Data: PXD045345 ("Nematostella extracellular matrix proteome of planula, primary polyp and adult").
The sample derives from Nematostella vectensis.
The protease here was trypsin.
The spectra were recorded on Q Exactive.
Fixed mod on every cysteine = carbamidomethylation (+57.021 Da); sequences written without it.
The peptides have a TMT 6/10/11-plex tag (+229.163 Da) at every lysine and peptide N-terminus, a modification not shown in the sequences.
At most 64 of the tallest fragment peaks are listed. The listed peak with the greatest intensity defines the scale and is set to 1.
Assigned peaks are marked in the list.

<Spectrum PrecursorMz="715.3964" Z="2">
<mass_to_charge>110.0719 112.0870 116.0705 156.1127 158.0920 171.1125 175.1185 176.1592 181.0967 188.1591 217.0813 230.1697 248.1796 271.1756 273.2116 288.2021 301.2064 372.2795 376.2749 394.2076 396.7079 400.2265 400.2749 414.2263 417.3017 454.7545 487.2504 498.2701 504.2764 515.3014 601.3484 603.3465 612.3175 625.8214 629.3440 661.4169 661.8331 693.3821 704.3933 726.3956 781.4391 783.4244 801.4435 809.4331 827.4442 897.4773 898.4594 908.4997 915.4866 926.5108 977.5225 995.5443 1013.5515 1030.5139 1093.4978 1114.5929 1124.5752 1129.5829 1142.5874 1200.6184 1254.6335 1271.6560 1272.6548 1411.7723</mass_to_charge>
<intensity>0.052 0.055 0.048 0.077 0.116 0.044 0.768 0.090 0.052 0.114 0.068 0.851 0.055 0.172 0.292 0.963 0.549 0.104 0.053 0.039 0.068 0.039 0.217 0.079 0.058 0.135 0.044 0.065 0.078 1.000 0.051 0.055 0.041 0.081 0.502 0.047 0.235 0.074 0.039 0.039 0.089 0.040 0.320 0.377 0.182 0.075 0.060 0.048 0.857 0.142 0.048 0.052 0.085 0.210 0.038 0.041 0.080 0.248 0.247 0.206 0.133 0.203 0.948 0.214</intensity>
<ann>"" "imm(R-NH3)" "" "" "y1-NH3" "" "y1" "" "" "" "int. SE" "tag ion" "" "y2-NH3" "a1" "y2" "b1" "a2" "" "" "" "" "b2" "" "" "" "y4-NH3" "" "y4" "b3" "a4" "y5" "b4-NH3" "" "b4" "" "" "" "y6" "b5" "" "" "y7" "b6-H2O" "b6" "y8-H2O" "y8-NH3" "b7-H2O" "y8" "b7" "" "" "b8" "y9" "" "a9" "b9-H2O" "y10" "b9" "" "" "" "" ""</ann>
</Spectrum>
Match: AVDNPTVSEIR (prob. 99%)
Modified residues: only the fixed ones
Formula: C58[13C]4H105N16[15N]O21
Monoisotopic mass: 1428.7775 Da
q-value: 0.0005
Species: Nematostella vectensis
Stretches of unproven order: none